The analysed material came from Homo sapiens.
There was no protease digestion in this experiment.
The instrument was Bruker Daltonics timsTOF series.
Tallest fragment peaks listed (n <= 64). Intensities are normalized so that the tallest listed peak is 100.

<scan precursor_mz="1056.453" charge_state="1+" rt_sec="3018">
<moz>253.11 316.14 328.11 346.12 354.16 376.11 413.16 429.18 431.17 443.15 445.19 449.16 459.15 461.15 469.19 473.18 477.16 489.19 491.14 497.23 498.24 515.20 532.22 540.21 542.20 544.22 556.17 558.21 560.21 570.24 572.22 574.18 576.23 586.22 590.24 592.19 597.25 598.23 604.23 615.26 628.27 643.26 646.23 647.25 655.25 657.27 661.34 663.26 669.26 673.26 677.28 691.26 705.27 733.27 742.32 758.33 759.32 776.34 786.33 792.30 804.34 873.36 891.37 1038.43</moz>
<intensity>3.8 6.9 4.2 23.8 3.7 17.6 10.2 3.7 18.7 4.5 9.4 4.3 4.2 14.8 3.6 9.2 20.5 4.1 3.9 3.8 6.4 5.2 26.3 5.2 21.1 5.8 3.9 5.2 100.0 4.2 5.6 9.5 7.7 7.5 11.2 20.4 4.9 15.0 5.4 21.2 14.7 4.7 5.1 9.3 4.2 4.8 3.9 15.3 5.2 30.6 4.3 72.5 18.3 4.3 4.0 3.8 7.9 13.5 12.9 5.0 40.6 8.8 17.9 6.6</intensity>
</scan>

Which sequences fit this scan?
DVTDEMLSF
Chance of being right: 0.99
Also possible: none found

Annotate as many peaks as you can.
253.11 [y2], 316.14 [b3], 328.11 [TDE-H2O internal], 346.12 [TDE internal], 376.11 [DEM internal], 413.16 [b4-H2O], 431.17 [b4], 445.19 [VTDE internal], 477.16 [TDEM internal], 489.19 [DEML internal], 497.23 [y4], 532.22 [a5], 542.20 [b5-H2O], 560.21 [b5], 663.26 [a6], 673.26 [b6-H2O], 691.26 [b6], 776.34 [a7], 786.33 [b7-H2O], 804.34 [b7], 873.36 [b8-H2O], 891.37 [b8], 1038.43 [prec-H2O]

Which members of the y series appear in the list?
y2 and y4.

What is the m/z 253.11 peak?
What appears at m/z 253.11 is y2, namely the last 2 residues (SF), charge 1+.

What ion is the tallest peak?
Assignment for m/z 560.21: b5, i.e. the first 5 residues (DVTDE), charge 1+.